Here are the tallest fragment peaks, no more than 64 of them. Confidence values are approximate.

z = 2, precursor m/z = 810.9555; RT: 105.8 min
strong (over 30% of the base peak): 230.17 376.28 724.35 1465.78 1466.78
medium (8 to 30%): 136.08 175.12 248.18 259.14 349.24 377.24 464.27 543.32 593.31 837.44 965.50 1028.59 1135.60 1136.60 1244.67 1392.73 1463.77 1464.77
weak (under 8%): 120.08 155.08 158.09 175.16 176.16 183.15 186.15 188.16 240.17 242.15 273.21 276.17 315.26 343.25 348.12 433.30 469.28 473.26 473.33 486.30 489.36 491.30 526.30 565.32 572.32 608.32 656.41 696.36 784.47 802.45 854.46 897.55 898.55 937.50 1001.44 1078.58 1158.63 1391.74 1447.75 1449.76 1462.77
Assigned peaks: {"y1": 175.12, "y2": 276.17, "y4": 486.30, "y5": 543.32, "y6": 656.41, "y7": 784.47, "y8": 897.55, "y9": 1028.59, "y11": 1244.67, "b1": 377.24, "b2": 464.27, "b3": 593.31, "b4": 724.35, "b5": 837.44, "b6": 965.50, "b7": 1078.58, "b8": 1135.60, "y1-NH3": 158.09, "y2-NH3": 259.14, "y4-NH3": 469.28, "y5-NH3": 526.30, "a1": 349.24, "a3": 565.32, "a4": 696.36, "a6": 937.50, "internal SEM": 348.12, "immonium F": 120.08, "intact tag": 230.17, "y8 M+1": 898.55, "b8 M+1": 1136.60}
Best match: [TMT6plex]-FSEMLQIGPITR (prob. 99%)
PTMs: a TMT 6/10/11-plex tag on the N-terminus | Chemical formula: C70[13C]4H122N17[15N]O20S | Calculated mass: 1619.8908 Da | Precursor mass error: +3.5 ppm | Intensity explained: 56% | Bonds covered: 10 of 11 | Protein match: AT07710p (Dmel\CG7910, Q9VHW0) | Neutral mass: 1619.896 Da

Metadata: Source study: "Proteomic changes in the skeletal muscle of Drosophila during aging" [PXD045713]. Organism: Drosophila melanogaster. Sample conditions: run type: fraction series; strain: w1118; material: thorax (skeletal muscle), male; mixed conditions: age 1 week and 8 weeks; fraction: 9. Enzyme: trypsin. Run on Orbitrap Fusion, fragmented with HCD.